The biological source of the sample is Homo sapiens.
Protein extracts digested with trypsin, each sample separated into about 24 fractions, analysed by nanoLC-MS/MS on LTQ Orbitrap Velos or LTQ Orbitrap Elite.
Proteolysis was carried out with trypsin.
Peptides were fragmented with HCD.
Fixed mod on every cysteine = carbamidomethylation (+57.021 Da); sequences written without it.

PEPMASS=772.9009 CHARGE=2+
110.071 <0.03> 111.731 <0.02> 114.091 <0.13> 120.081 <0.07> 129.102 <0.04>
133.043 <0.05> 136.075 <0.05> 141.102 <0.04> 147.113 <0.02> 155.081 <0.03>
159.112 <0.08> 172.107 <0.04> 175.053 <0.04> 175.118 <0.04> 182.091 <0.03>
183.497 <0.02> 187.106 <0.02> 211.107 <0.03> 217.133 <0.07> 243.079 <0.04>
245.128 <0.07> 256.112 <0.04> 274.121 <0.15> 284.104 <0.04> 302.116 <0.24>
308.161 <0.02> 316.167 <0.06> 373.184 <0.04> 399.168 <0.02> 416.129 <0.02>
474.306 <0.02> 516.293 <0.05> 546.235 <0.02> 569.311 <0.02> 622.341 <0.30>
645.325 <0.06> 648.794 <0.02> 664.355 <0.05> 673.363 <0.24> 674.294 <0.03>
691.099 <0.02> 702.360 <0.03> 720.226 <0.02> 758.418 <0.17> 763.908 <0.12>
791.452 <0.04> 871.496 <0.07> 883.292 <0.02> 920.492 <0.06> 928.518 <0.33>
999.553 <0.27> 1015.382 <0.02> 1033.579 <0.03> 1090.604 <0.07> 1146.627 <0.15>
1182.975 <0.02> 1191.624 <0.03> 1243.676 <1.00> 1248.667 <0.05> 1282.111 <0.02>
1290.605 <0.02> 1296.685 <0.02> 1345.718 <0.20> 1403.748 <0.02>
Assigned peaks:
m/z 175.118: y1
m/z 645.325: y6
m/z 758.418: y7
m/z 871.496: y8
m/z 928.518: y9
m/z 999.553: y10
m/z 1146.627: y11
m/z 1243.676: y12
m/z 622.341: y12 2+
m/z 702.360: y13 2+
m/z 302.116: b2
m/z 399.168: b3
m/z 546.235: b4
m/z 674.294: b6
m/z 284.104: b2-H2O
m/z 114.091: a1
m/z 274.121: a2
m/z 217.133: int(PF-CO)
m/z 245.128: int(PF)
m/z 373.184: int(PFAG)
m/z 120.081: F immonium
m/z 133.043: C(cam) immonium
Peptide call: (+42.01)-VCPFAGILENGAVR
Confidence: very high, 99%
Modified residues: acetylation on the N-terminus
Theoretical neutral mass: 1543.7817 Da
Precursor error: +3.6 ppm
Bond coverage: 9 of 13
Protein match: Beta-2-glycoprotein 1 (APOH, P02749)
Species: Homo sapiens
Measured neutral mass: 1543.787 Da
Residues whose order the peaks leave open: E9-V13